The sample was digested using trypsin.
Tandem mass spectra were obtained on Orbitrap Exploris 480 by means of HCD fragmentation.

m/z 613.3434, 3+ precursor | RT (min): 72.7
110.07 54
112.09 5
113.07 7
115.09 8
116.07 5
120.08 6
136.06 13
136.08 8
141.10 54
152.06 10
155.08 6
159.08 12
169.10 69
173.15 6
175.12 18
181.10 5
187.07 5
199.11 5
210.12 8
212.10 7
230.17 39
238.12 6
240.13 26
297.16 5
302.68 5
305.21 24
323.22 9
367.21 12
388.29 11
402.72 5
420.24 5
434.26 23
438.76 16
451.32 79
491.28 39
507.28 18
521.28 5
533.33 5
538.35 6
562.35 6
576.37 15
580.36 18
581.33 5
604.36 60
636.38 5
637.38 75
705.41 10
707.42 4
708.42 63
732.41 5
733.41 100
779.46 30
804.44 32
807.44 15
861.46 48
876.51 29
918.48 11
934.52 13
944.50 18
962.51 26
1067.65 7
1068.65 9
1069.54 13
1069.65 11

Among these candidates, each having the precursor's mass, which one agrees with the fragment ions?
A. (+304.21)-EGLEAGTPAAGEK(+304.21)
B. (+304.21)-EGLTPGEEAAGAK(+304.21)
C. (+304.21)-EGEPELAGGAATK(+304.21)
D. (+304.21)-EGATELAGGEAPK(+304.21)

Candidate A. Ion matches (b and y): 14 for A, 5 for B, 3 for C and 3 for D.

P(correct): 99%
Explained peaks: 733.41: b4+ | 451.32: y1+ | 637.38: y3+ | 169.10: int. PA | 708.42: y4+ | 604.36: b3+ | 141.10: int. PA-CO | 861.46: b6+ | 491.28: b2+ | 804.44: b5+ | 779.46: y5+ | 876.51: y6+ | 240.13: int. PAA | 962.51: b7+ | 305.21: intact tag | 434.26: b1+ | 580.36: y2+ | 944.50: b7-H2O+ | 438.76: y6++ | 576.37: a3+ | 934.52: a7+ | 159.08: int. GT | 705.41: a4+ | 562.35: y2-H2O+ | 297.16: int. PAAG | 199.11: int. TP | 181.10: int. TP-H2O | 187.07: int. GE